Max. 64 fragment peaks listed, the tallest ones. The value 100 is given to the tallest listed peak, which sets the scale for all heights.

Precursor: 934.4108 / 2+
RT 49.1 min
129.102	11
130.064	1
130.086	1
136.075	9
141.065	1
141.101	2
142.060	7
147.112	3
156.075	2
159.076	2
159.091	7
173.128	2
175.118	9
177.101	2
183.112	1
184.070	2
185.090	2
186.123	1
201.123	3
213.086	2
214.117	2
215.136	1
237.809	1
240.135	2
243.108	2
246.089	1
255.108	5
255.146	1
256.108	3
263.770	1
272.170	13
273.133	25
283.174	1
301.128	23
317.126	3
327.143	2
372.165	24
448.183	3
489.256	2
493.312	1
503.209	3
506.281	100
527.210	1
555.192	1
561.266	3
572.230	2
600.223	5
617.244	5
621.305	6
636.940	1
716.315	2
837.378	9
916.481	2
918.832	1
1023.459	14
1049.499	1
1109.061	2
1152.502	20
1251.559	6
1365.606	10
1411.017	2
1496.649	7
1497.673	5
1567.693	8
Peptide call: (cam)-GWAMNVEWTDDPHPR
Estimated confidence: likely
Measured neutral mass: 1866.807 Da
Peak annotations: imm W (159.091) | y1 (175.118) | int(DP-CO) (185.090) | int(NV-CO) (186.123) | int(DP) (213.086) | int(NV) (214.117) | int(MN) (246.089) | y2-NH3 (255.146) | y2 (272.170) | a2 (273.133) | b2 (301.128) | int(AMN) (317.126) | b3 (372.165) | y4-NH3 (489.256) | b4 (503.209) | y4 (506.281) | b5-NH3 (600.223) | b5 (617.244) | y5 (621.305) | b6 (716.315) | y7 (837.378) | y8 (1023.459) | y9 (1152.502) | y10 (1251.559) | y11 (1365.606) | y12 (1496.649) | y13 (1567.693)

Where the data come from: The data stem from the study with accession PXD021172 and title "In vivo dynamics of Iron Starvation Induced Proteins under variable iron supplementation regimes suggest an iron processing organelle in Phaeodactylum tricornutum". The sample originates from Phaeodactylum tricornutum. Conditions of this sample: material: cells. Proteolysis was carried out with trypsin. What were the spectra measured on? Q Exactive Plus.